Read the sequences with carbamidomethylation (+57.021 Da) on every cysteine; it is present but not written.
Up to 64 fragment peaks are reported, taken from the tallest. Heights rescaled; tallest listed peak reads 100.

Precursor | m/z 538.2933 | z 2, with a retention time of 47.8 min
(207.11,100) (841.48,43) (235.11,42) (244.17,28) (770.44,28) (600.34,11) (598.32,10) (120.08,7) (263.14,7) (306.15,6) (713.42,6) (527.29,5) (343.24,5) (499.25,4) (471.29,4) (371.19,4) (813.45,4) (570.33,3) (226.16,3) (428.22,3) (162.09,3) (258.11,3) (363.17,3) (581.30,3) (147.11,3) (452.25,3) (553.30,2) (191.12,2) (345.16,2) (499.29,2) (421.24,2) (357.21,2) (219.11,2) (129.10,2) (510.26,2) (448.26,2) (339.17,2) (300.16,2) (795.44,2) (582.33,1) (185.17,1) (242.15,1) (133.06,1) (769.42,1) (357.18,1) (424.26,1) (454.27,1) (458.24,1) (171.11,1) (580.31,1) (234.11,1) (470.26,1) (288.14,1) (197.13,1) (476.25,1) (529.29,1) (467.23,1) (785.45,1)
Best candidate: SFAGLEQVPK (very high, 99%)
Formula: C49H78N12O15; Matched intensity: 85%; Cleavages seen: 8 of 9; Species: Homo sapiens
Peak identities:
(207.11,100)[a2] (841.48,43)[y8] (235.11,42)[b2] (244.17,28)[y2] (770.44,28)[y7] (600.34,11)[y5] (598.32,10)[?] (120.08,7)[imm. F] (263.14,7)[?] (306.15,6)[b3] (713.42,6)[y6] (527.29,5)[?] (343.24,5)[y3] (499.25,4)[?] (471.29,4)[y4] (371.19,4)[internal LEQ] (813.45,4)[?] (570.33,3)[?] (226.16,3)[y2-H2O] (428.22,3)[internal GLEQ] (162.09,3)[?] (258.11,3)[internal EQ] (363.17,3)[b4] (581.30,3)[?] (147.11,3)[y1] (452.25,3)[?] (553.30,2)[?] (191.12,2)[internal FA-CO] (345.16,2)[b4-H2O] (499.29,2)[?] (421.24,2)[y8++] (357.21,2)[y6++] (219.11,2)[internal FA] (129.10,2)[y1-H2O] (510.26,2)[?] (448.26,2)[a5] (339.17,2)[internal EQV-H2O] (300.16,2)[internal GLE] (795.44,2)[?] (582.33,1)[y5-H2O] (185.17,1)[?] (242.15,1)[internal AGL] (133.06,1)[?] (769.42,1)[?] (357.18,1)[internal EQV] (424.26,1)[?] (454.27,1)[y4-NH3] (458.24,1)[b5-H2O] (171.11,1)[internal GL] (580.31,1)[?] (234.11,1)[?] (470.26,1)[internal LEQV] (288.14,1)[b3-H2O] (197.13,1)[internal VP] (476.25,1)[b5] (529.29,1)[precursor-H2O++] (467.23,1)[?] (785.45,1)[?]

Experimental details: The sample was taken from Homo sapiens. Sample details: method: Orbitrap Fusion Lumos, chymotrypsin digest, EThcD. Digestion enzyme: chymotrypsin. Acquired with HCD fragmentation.